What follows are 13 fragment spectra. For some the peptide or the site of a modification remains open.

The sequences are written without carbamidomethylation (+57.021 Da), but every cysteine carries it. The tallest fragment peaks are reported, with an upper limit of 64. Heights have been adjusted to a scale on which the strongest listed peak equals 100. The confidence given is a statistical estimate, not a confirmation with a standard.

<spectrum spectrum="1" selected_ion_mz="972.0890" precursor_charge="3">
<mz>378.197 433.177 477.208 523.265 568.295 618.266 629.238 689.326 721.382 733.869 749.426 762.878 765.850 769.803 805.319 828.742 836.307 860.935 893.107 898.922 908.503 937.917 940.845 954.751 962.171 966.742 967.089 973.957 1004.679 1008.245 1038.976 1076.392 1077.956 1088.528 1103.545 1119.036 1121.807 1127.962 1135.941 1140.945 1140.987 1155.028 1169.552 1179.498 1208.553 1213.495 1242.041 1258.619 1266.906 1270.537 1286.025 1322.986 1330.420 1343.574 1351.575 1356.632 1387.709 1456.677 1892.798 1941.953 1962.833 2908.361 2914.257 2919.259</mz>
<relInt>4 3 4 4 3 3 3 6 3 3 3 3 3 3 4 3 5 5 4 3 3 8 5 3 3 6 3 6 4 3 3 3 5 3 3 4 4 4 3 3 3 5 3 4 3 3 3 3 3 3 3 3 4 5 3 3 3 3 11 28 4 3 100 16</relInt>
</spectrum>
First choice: TQDSTTGM[+15.9949]LAEGCFCPENQLLFNSR, carrying a sodium ion in place of a proton (+21.982 Da) at an undetermined site (low, 40%); or something unlisted (low, 60%)
Precursor neutral mass: 2913.245 Da
Interpreted peaks:
| m/z | ion |
|---|---|
| 1892.798 | y15 |
| 937.917 | y15-H2O(2+) |
| 689.326 | y11(2+) |
| 523.265 | y4 |
| 1103.545 | y9-NH3 |
| 749.426 | y6 |
| 762.878 | y12(2+) |
| 1242.041 | y21(2+) |
| 1140.987 | y19(2+) |
| 1038.976 | y17(2+) |

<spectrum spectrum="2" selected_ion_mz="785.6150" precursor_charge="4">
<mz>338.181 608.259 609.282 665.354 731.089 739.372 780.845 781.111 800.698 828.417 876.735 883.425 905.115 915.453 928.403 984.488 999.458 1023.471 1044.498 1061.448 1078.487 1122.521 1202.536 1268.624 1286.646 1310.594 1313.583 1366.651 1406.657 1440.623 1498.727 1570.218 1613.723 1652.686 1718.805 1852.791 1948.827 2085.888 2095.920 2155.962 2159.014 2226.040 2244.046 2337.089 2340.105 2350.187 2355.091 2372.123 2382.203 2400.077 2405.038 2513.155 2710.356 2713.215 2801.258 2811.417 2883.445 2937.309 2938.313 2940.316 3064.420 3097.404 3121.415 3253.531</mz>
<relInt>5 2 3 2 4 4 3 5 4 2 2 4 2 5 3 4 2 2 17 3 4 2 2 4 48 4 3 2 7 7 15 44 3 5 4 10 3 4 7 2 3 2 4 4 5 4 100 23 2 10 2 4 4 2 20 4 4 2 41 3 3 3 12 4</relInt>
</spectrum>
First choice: TVHSSNLPFCGSSHEPDPTLRDPEAMTR at M+1 (moderate, 80%); or something unlisted (very low, 20%)
Precursor neutral mass: 3138.431 Da (M+1 peak)
Interpreted peaks:
| m/z | ion |
|---|---|
| 1286.646 | y11 |
| 2938.313 | y26 |
| 2801.258 | y25 |
| 1498.727 | y13 |
| 1852.791 | b17 |
| 2400.077 | y21 |
| 781.111 | precursor-NH3(4+) |
| 338.181 | b3 |
| 1078.487 | y19(2+) |
| 1268.624 | y11-H2O |
| 800.698 | y21(3+) |
| 739.372 | b7 |
| 2513.155 | y22 |
| 2155.962 | y19 |

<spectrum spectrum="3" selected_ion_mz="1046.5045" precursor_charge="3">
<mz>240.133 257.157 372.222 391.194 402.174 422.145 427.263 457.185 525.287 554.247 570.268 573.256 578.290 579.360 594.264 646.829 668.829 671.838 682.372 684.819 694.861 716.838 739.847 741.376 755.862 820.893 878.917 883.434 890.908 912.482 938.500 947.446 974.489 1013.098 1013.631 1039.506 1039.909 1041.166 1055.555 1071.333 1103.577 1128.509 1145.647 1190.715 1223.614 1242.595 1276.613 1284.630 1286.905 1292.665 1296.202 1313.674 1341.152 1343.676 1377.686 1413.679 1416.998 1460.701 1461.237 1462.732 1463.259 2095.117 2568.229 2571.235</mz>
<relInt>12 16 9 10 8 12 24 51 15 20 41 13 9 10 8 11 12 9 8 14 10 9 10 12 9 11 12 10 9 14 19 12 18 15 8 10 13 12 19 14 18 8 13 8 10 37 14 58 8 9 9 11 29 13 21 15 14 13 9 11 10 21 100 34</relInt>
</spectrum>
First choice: GCPAALPLSNLYETMGVVGSTTTQLYTDR and a sodium ion in place of a proton (+21.982 Da), position not fixed by the fragments (low, 40%); or something unlisted (low, 60%)
Precursor neutral mass: 3136.492 Da
Interpreted peaks:
| m/z | ion |
|---|---|
| 2568.229 | y23 |
| 1284.630 | y23(2+) |
| 457.185 | b5 |
| 570.268 | b6 |
| 1242.595 | y11 |
| 1341.152 | y24(2+) |
| 554.247 | y4 |
| 1460.701 | y27(2+) |
| 240.133 | internal PAA |
| 391.194 | y3 |

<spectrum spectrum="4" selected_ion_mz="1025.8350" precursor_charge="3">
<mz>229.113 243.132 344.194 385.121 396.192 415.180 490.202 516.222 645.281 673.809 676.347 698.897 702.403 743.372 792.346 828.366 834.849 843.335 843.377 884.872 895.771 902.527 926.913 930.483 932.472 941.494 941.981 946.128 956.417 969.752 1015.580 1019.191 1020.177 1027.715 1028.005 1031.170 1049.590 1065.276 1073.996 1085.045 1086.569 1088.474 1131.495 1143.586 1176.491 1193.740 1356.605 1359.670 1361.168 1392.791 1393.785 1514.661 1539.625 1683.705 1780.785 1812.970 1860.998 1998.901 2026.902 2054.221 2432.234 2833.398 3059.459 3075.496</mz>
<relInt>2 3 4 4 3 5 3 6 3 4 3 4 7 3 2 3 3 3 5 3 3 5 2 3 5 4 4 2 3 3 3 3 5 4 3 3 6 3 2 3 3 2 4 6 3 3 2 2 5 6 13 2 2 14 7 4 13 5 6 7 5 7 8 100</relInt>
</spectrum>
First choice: LEDGTEFDSSLPQNQPFVFSLGTGQVIK with a sodium ion in place of a proton (+21.982 Da); the site is not settled (low, 40%); or something unlisted (low, 60%)
Precursor neutral mass: 3074.483 Da
Interpreted peaks:
| m/z | ion |
|---|---|
| 3075.496 | precursor |
| 1683.705 | b15 |
| 702.403 | y7 |
| 1780.785 | b16 |
| 2833.398 | y26 |
| 2026.902 | b18 |
| 516.222 | b5 |
| 1392.791 | y13 |
| 1049.590 | y10 |
| 902.527 | y9 |
| 1020.177 | precursor-NH3(3+) |
| 415.180 | b4 |
| 1998.901 | a18 |
| 344.194 | internal PFV |
| 645.281 | b6 |
| 243.132 | b2 |
| 1359.670 | y25(2+) |
| 792.346 | b7 |

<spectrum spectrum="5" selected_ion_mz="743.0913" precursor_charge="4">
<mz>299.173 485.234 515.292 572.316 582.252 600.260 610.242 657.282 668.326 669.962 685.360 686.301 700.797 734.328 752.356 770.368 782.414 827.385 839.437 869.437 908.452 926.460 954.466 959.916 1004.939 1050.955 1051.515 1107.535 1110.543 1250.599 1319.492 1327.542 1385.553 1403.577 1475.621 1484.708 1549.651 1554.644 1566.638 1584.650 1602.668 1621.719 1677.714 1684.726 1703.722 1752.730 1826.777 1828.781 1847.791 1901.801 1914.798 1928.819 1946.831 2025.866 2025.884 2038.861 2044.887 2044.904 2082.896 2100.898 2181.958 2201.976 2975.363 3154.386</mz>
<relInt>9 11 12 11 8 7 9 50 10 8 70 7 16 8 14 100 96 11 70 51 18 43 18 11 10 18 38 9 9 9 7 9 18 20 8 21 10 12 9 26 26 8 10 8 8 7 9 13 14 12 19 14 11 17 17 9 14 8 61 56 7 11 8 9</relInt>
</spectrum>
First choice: unidentified
Precursor neutral mass: 2968.336 Da

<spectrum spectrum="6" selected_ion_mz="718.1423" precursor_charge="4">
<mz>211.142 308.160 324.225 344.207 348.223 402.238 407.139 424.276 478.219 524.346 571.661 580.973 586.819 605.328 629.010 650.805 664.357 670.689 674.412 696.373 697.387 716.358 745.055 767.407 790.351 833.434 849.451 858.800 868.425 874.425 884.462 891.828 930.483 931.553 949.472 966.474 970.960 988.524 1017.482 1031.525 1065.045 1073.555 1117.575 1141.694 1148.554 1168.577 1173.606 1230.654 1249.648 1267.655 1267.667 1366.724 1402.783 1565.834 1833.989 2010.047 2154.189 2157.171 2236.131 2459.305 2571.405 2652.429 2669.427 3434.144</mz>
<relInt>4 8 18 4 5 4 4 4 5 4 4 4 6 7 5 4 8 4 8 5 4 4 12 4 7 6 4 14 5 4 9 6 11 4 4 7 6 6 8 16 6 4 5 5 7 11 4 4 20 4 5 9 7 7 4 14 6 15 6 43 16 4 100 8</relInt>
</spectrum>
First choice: SIPLLISHLEAESIVVHTYAAHALER (high, 90%)
Modifications: none
Calculated monoisotopic mass: 2868.5498 Da
Precursor mass error: -3.4 ppm
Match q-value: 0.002
Organism: Mus musculus
Precursor neutral mass: 2868.540 Da
Residues whose order the peaks leave open: S1-I2, P3-L4, H8-I14, A21-R26
Interpreted peaks:
| m/z | ion |
|---|---|
| 2669.427 | y24 |
| 2459.305 | y22 |
| 1249.648 | y11-H2O |
| 1031.525 | y9 |
| 745.055 | y20(3+) |
| 1168.577 | y10 |
| 930.483 | y8 |
| 1366.724 | y12 |
| 1065.045 | y19-NH3(2+) |
| 696.373 | y6 |
| 767.407 | y7 |
| 1073.555 | y19(2+) |
| 2652.429 | y24-NH3 |
| 211.142 | internal IP |
| 524.346 | b5 |
| 1173.606 | y21(2+) |
| 1267.655 | y11 |

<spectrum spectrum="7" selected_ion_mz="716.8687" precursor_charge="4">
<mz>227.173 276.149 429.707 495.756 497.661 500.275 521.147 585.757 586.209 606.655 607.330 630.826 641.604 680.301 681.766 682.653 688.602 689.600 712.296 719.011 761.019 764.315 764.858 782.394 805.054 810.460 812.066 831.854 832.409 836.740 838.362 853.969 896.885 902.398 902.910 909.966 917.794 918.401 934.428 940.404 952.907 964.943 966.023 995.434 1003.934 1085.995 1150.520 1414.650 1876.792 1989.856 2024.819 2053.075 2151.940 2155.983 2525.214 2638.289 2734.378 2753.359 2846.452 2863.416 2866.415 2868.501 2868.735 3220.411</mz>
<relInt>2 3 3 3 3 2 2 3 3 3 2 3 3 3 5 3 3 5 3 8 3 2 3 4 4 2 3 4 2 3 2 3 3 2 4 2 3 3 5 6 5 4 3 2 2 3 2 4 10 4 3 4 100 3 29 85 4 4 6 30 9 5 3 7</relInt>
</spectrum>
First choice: none found
Precursor neutral mass: 2863.446 Da

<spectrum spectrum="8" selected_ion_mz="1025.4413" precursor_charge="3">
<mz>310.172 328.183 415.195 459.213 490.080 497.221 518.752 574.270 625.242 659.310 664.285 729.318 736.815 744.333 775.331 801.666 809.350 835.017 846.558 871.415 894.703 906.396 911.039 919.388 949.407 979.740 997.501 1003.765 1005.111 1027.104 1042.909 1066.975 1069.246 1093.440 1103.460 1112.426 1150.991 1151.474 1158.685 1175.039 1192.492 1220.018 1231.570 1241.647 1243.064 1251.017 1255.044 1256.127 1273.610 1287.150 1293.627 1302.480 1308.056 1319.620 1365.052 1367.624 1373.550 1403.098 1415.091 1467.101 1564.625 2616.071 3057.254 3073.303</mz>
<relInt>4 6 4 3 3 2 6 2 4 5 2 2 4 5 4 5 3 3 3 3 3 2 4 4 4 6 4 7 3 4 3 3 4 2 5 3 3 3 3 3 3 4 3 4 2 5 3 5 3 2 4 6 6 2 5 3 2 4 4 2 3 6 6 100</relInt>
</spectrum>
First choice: DLTESLECEGDNVDALEDFEQVN[+0.9840]FER (very low, 20%); or DLTESLECEGDN[+0.9840]VDALEDFEQVNFER (very low, 15%); or DLTESLECEGDNVDALEDFEQVNFER at M+1 (very low, 5%); or DLPFM[+15.9949]PSDDATTKEEEACGGDADSLSTAK (very low, 5%); or something unlisted (low, 55%)
Precursor neutral mass: 3073.302 Da
Interpreted peaks, taking the likeliest candidate:
| m/z | ion |
|---|---|
| 2616.071 | y22 |
| 1415.091 | y24-NH3(2+) |
| 949.407 | y24(3+) |
| 459.213 | b4 |

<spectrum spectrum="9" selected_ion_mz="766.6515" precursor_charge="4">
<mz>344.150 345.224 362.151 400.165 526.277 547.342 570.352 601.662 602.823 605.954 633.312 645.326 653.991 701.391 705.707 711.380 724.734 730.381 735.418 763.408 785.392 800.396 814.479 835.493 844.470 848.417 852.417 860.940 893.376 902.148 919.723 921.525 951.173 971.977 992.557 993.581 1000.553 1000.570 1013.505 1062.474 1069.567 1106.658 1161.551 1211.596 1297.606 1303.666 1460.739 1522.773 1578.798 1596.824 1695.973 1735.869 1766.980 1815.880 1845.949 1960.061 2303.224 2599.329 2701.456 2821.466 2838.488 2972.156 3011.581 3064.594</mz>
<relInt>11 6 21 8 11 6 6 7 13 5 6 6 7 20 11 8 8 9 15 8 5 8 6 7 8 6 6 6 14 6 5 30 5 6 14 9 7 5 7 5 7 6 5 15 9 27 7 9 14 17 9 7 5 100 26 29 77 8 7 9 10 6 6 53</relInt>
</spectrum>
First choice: SHHPADFTPAVHASLDKFLASVSTVLTSK (low, 45%); or SHHPADFTPAVHASLDKFIASVSTVLTSK (low, 45%)
Mass alone cannot separate the I and L versions.
Precursor neutral mass: 3062.577 Da
Interpreted peaks, taking the likeliest candidate:
| m/z | ion |
|---|---|
| 921.525 | y9 |
| 362.151 | b3 |
| 735.418 | y7 |
| 992.557 | y10 |
| 893.376 | b8 |
| 344.150 | b3-H2O |
| 2821.466 | y27-H2O |
| 1695.973 | y16 |
| 1297.606 | b12 |
| 2599.329 | b25-NH3 |
| 547.342 | y5 |
| 1766.980 | y17 |

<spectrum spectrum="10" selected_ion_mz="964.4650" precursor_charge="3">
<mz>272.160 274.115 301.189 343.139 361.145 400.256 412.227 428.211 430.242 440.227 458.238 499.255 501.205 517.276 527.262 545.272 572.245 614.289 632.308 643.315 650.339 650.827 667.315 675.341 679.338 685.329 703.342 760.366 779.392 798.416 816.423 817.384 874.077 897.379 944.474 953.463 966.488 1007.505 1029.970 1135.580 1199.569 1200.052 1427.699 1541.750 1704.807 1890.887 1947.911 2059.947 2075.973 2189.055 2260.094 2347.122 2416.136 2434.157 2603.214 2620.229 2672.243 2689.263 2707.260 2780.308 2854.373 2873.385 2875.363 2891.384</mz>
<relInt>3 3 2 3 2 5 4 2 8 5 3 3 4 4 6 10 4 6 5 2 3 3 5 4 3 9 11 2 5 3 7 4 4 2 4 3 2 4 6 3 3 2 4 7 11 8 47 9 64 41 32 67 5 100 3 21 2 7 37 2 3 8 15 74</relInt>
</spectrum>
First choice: LASWSSAIQGWYNEYKDLTYDVGPK (very high, 99%)
Modifications: none
Calculated monoisotopic mass: 2890.3814 Da
Precursor mass error: -2.8 ppm
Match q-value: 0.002
Organism: Mus musculus
Precursor neutral mass: 2890.373 Da
Residues whose order the peaks leave open: L1-A2, E14-K16, D17-L18, T19-D21, G23-K25
Interpreted peaks:
| m/z | ion |
|---|---|
| 2434.157 | y21 |
| 2891.384 | precursor |
| 2347.122 | y20 |
| 2075.973 | y17 |
| 1947.911 | y16 |
| 2189.055 | y18 |
| 2707.260 | y23 |
| 2260.094 | y19 |
| 2620.229 | y22 |
| 703.342 | b7 |
| 1704.807 | y14 |
| 545.272 | b5 |
| 685.329 | b7-H2O |
| 1890.887 | y15 |
| 430.242 | a4 |
| 2689.263 | y23-H2O |
| 816.423 | b8 |
| 1541.750 | y13 |
| 1029.970 | y17-NH3(2+) |
| 527.262 | b5-H2O |
| 614.289 | b6-H2O |
| 400.256 | y4 |
| 632.308 | b6 |
| 779.392 | y7 |
| 440.227 | b4-H2O |
| 2416.136 | y21-H2O |
| 675.341 | a7 |
| 944.474 | b9 |
| 517.276 | a5 |
| 1427.699 | y12 |
| 1007.505 | y9 |
| 874.077 | y22(3+) |
| 458.238 | b4 |
| 272.160 | b3 |
| 2603.214 | y22-NH3 |
| 798.416 | b8-H2O |
| 301.189 | y3 |

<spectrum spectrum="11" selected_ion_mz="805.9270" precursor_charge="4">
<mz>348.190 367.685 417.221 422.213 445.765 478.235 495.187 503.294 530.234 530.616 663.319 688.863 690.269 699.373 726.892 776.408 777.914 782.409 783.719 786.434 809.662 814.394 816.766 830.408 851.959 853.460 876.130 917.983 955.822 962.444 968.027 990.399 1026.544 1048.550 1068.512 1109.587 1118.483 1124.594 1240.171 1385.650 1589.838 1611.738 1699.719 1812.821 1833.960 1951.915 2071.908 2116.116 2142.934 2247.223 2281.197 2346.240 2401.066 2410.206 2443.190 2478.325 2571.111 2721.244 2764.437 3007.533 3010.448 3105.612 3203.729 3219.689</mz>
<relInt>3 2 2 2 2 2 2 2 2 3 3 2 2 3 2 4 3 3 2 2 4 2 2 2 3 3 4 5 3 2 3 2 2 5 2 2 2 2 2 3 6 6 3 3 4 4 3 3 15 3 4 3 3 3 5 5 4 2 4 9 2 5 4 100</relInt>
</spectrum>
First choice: IVGSTHFPVSVYVMLHQKSPHVLCVTQR at M+1 (high, 90%)
Modifications: only the fixed ones
Calculated monoisotopic mass: 3218.6845 Da
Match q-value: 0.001
Organism: Mus musculus
Precursor neutral mass: 3219.679 Da (M+1 peak)
Residues whose order the peaks leave open: I1-V2, G3-F7, P8-V11, Y12-V13, Q17-S19, P20-H21, V25-R28
Interpreted peaks:
| m/z | ion |
|---|---|
| 3219.689 | precursor |
| 3007.533 | y26 |
| 1589.838 | y13 |
| 2478.325 | y21 |
| 1048.550 | y17(2+) |
| 1833.960 | y15 |
| 776.408 | y6 |
| 851.959 | y14(2+) |
| 782.409 | b21(3+) |
| 530.616 | y13(3+) |
| 699.373 | y17(3+) |
| 663.319 | y5 |
| 726.892 | y12(2+) |
| 503.294 | y4 |
| 1124.594 | b11 |
| 1109.587 | y9 |

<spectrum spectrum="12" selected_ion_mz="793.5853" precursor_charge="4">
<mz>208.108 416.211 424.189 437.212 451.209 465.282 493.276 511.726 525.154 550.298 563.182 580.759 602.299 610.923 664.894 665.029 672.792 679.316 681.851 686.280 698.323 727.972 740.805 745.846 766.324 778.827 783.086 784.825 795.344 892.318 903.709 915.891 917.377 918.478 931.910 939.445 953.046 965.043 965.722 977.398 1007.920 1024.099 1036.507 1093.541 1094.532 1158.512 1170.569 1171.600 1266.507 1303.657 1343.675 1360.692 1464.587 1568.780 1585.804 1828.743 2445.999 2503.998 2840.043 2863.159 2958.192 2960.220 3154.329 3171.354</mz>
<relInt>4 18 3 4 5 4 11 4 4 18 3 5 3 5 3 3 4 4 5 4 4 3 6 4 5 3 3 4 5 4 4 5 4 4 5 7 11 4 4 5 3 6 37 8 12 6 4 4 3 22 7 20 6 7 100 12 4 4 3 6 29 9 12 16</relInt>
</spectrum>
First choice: unassigned
Precursor neutral mass: 3170.312 Da

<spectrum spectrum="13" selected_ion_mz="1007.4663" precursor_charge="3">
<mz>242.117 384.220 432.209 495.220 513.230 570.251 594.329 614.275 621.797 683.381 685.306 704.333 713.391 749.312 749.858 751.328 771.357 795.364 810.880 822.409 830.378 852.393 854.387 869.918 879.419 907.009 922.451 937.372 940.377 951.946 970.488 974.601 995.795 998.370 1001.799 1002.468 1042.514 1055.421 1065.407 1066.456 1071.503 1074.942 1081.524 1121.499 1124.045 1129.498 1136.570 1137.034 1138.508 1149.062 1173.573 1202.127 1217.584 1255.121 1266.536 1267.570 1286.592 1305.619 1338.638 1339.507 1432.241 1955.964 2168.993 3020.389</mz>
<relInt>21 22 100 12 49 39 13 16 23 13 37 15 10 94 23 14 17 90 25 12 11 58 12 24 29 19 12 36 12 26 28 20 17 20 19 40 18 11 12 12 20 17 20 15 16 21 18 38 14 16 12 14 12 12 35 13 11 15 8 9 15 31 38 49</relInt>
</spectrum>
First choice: GETGPAGPQGPP[+15.9949]GPQGPSGLSIQGMP[+15.9949]GM[+15.9949]P[+15.9949]GDK (very low, 35%); or something unlisted (moderate, 65%)
Precursor neutral mass: 3019.377 Da
Interpreted peaks:
| m/z | ion |
|---|---|
| 432.209 | y4 |
| 749.312 | y7 |
| 795.364 | b9 |
| 852.393 | b10 |
| 513.230 | b6 |
| 3020.389 | precursor |
| 570.251 | b7 |
| 2168.993 | y22 |
| 937.372 | y9 |
| 1955.964 | b22 |
| 1001.799 | precursor-NH3(3+) |
| 495.220 | b6-H2O |
| 830.378 | y17-NH3(2+) |
| 1338.638 | y28(2+) |

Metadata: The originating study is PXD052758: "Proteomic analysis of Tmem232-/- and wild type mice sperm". The sample was prepared from Mus musculus. The digestion used trypsin. Recorded on timsTOF Pro. These are deconvoluted peaks, so an ion of higher charge, the precursor included, can appear at its 1+ m/z.